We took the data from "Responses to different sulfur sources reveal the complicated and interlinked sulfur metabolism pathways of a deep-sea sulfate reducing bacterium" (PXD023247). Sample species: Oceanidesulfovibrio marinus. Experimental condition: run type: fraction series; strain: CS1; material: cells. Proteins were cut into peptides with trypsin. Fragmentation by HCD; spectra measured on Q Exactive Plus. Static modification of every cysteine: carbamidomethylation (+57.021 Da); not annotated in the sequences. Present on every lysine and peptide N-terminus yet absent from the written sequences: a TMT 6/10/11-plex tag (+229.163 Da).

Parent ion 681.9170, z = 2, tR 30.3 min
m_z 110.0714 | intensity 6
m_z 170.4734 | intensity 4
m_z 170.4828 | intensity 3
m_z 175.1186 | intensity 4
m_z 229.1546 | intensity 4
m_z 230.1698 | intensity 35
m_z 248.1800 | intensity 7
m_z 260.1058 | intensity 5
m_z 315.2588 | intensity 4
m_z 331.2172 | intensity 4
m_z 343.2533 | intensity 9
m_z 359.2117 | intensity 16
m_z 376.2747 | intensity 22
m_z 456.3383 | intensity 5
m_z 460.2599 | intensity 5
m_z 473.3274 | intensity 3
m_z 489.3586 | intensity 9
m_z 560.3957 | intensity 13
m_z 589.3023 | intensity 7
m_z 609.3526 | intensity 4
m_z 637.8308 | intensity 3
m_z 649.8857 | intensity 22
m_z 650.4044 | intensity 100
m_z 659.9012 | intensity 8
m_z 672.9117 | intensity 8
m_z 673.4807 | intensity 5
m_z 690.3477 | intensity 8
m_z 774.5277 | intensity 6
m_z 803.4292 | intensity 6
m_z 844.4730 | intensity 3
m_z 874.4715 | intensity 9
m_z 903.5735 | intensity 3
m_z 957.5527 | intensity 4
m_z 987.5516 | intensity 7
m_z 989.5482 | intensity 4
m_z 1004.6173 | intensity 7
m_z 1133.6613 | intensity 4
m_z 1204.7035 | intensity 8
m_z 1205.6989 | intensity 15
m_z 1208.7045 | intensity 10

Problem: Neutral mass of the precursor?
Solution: 1361.819 Da; that is (m/z − 1.00728) times 2.

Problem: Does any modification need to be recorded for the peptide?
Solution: Nope.

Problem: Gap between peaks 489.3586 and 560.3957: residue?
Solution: gap=71.0371; residue=alanine (A); residue mass=71.0371

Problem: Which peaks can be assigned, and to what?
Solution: y1 +K at 376.2747 | y2 +L at 489.3586 | y3 +A at 560.3957 | y4 +I at 673.4807 | y5 +T at 774.5277 | y6 +E at 903.5735 | y7 +T at 1004.6173 | b1 +E at 359.2117 | b2 +T at 460.2599 | b3 +E at 589.3023 | b4 +T at 690.3477 | b5 +I at 803.4292 | b6 +A at 874.4715 | b7 +L at 987.5516 | a1 at 331.2172 | precursor-H2O²⁺ at 672.9117 | cleaved tag at 230.1698

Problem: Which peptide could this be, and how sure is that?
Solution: ETETIALK, probability 99%

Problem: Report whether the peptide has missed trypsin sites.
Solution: There are none.

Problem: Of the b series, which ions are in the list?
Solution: b1, b2, b3, b4, b5, b6 and b7.